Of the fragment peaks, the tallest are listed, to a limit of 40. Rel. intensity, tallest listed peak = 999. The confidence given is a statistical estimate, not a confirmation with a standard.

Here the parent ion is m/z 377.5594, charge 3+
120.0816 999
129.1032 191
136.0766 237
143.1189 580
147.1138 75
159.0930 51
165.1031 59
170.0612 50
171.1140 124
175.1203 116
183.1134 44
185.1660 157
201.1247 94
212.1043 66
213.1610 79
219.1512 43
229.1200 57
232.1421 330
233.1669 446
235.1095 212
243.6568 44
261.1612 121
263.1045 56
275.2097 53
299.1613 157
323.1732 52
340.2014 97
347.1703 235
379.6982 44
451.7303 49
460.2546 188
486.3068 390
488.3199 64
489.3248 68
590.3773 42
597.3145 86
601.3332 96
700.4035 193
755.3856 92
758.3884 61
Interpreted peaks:
120.0816 → Imm-F
129.1032 → y1-H2O
143.1189 → a2
147.1138 → y1
171.1140 → b2
185.1660 → internal IV-CO
212.1043 → internal PN
213.1610 → internal IV
233.1669 → internal FI-CO
243.6568 → y4++
261.1612 → internal FI
275.2097 → y2
340.2014 → internal PNK
486.3068 → y4
601.3332 → y5
700.4035 → y6
Candidate sequences: {"AVFIVDPNKK": "high, 99%"}
Calculated monoisotopic mass: 1129.6495 Da; Mass error: +6.0 ppm; Explained intensity: 60%; Cleavages seen: 6 of 9; Observed mass: 1129.656 Da

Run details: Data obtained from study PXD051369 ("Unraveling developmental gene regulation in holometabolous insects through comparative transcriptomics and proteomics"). The specimen is from Bombyx mori. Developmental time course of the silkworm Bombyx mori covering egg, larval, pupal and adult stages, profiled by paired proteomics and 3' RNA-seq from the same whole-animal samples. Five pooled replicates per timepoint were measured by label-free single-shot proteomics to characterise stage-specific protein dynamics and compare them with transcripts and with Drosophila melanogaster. Sample details: material: whole animal; time: egg, freshly laid (white); stage: egg. The proteins had been digested by trypsin. Instrument used: Orbitrap Exploris 480. Fragmentation used: HCD.